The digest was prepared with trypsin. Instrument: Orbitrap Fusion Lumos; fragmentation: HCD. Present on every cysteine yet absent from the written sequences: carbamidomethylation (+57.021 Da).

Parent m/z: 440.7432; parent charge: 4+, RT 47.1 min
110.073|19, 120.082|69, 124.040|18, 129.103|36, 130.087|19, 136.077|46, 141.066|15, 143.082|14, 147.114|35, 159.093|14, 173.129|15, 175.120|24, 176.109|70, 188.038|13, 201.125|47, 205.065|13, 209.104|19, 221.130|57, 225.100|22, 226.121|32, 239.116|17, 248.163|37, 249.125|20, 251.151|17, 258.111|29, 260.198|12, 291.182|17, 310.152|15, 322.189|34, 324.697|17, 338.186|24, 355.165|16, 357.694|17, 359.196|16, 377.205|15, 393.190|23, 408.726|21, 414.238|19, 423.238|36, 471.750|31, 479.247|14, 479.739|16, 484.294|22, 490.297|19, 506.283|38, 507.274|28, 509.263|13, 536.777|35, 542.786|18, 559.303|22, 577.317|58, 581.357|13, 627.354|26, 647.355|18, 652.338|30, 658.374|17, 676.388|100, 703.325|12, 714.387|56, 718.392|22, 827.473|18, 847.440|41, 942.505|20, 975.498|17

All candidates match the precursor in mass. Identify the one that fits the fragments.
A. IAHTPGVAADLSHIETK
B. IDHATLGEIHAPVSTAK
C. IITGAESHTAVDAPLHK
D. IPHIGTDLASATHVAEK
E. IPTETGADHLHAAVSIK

A
b and y ions matched: 17 for A, 1 for B, 1 for C, 1 for D and 2 for E.

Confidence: 0.99
Interpreted peaks:
m/z 147.114: y1
m/z 248.163: y2
m/z 377.205: y3
m/z 490.297: y4
m/z 627.354: y5
m/z 714.387: y6
m/z 357.694: y6++
m/z 827.473: y7
m/z 414.238: y7++
m/z 942.505: y8
m/z 471.750: y8++
m/z 507.274: y9++
m/z 542.786: y10++
m/z 322.189: b3
m/z 423.238: b4
m/z 577.317: b6
m/z 676.388: b7
m/z 129.103: y1-H2O
m/z 130.087: y1-NH3
m/z 359.196: y3-H2O
m/z 559.303: b6-H2O
m/z 658.374: b7-H2O
m/z 258.111: int AAD
m/z 310.152: int AHT
m/z 338.186: int LSH
m/z 393.190: int HTPG
m/z 110.073: imm H